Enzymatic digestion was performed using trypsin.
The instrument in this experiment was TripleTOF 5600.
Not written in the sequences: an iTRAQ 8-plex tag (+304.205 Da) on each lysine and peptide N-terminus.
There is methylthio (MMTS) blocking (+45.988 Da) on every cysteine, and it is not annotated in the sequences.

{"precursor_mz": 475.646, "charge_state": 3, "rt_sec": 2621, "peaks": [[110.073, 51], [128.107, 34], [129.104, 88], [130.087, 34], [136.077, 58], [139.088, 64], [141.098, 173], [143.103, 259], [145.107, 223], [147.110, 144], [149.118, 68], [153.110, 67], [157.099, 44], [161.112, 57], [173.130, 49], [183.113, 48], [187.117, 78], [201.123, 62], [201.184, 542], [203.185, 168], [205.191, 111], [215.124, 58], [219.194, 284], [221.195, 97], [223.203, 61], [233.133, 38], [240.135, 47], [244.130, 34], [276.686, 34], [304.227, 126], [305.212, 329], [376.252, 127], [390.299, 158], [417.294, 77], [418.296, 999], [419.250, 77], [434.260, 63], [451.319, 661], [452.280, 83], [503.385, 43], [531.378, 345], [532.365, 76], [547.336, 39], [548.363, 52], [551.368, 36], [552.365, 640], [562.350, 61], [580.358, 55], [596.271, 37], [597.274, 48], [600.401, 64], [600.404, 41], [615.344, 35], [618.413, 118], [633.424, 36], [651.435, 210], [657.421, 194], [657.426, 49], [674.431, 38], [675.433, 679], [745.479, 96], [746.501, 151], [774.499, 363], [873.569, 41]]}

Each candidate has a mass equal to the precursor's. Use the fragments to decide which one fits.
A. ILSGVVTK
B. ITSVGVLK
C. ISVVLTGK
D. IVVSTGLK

Option A: ILSGVVTK.

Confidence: 0.99
Peak labels: b1 418.296; b4 675.433; y1 451.319; y2 552.365; b5 774.499; b2 531.378; whole tag 305.212; y3 651.435; a1 390.299; a5 746.501; b3 618.413; b3-H2O 600.401; LS internal 201.123; b4-H2O 657.426; LS-CO internal 173.130; LS-H2O internal 183.113; a2 503.385; b6 873.569; y3-H2O 633.424; SGV internal 244.130; y2++ 276.686